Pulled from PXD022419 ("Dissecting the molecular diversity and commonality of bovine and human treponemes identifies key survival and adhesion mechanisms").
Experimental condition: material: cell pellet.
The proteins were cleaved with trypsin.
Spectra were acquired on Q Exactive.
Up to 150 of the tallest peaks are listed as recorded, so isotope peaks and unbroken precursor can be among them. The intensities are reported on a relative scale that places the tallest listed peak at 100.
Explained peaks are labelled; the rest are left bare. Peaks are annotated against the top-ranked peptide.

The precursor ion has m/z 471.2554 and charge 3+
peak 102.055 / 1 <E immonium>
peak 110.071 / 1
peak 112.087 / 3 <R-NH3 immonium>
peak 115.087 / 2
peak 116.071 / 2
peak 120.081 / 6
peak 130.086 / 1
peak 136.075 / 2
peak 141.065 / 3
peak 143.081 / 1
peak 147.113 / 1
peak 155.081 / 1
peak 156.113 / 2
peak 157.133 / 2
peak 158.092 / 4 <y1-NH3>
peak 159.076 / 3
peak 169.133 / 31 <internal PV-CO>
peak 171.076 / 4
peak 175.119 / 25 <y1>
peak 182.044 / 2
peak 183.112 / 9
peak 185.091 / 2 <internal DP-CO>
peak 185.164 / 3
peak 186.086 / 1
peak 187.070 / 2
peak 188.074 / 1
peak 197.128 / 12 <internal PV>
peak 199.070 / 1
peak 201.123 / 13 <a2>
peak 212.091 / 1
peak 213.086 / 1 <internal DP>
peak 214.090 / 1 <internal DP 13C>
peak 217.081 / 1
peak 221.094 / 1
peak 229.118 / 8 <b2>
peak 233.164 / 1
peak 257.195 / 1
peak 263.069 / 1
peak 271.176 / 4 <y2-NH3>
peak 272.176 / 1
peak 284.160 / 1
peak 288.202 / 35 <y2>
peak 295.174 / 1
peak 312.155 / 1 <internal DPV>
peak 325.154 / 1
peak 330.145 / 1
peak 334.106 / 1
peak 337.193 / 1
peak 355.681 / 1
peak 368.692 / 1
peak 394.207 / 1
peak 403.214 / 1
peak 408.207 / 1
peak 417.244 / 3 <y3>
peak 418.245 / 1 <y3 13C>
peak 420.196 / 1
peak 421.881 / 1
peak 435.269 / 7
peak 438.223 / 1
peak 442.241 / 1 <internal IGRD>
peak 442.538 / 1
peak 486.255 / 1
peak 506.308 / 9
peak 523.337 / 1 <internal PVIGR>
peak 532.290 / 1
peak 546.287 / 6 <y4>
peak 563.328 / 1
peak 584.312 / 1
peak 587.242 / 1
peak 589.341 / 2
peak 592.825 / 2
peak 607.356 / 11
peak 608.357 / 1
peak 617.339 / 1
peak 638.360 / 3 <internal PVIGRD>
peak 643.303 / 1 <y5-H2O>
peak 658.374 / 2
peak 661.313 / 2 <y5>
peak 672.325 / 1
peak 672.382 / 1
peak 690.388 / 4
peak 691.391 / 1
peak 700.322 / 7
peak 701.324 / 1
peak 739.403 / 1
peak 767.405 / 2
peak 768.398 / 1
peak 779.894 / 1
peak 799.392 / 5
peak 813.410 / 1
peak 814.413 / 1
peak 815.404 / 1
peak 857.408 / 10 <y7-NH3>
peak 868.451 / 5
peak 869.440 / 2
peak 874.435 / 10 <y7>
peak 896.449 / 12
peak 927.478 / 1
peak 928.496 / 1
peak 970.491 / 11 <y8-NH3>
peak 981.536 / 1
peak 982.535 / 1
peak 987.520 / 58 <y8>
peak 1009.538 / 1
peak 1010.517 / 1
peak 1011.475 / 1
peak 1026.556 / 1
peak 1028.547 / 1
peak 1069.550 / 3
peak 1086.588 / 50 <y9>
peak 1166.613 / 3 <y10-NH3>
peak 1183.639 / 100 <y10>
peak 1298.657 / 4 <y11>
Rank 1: IDPVIGRDEEIR (very strong)
Monoisotopic mass: 1410.7467 Da; Matched intensity: 72%; Bond coverage: 10 of 11; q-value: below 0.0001; Observed mass: 1410.744 Da; Order taken from the database: G6-R7
Likely also present: ADM[Oxidation]TAFLR (2+), giving b2 187.070, b3 334.106, y3 435.269, y4 506.308, y5 607.356